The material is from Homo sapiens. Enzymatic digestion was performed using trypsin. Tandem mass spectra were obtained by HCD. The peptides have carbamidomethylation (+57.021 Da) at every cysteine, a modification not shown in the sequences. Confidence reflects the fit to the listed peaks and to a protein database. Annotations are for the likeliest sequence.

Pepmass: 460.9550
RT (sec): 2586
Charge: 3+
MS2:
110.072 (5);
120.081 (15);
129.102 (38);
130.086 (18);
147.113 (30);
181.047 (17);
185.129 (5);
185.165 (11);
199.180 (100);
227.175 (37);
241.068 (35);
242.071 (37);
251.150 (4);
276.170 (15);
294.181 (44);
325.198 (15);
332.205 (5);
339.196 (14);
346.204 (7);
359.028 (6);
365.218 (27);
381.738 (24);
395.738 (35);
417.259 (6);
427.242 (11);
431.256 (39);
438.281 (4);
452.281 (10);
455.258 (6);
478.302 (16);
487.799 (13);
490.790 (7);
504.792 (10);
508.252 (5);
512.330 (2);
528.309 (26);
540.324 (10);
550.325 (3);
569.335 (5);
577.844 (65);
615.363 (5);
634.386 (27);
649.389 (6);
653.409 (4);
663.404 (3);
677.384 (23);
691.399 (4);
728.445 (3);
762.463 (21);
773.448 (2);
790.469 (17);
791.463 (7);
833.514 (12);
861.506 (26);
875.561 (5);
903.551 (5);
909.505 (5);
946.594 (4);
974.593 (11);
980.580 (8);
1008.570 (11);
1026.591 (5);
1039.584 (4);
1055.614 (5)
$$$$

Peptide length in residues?
Residues: 12.

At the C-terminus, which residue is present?
Lysine, symbol K.

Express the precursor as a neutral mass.
1379.843 Da = 3 × (m/z − 1.00728).

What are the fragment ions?
110.072 imm. H; 120.081 imm. F; 129.102 y1-H2O; 130.086 y1-NH3; 147.113 y1; 185.129 internal-LA; 199.180 a2; 227.175 b2; 251.150 internal-LH; 276.170 y2-H2O; 294.181 y2; 365.218 y3; 427.242 internal-VGNR; 452.281 b8++; 478.302 y4; 528.309 y9++; 569.335 y10-NH3++; 577.844 y10++; 615.363 y5; 634.386 y11++; 653.409 b6; 728.445 y6; 875.561 a8; 903.551 b8; 1055.614 y9

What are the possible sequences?
ILVGNRLHLAFK, 99%

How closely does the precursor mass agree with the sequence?
The error is +2.2 ppm, given a calculated m/z of 460.9540.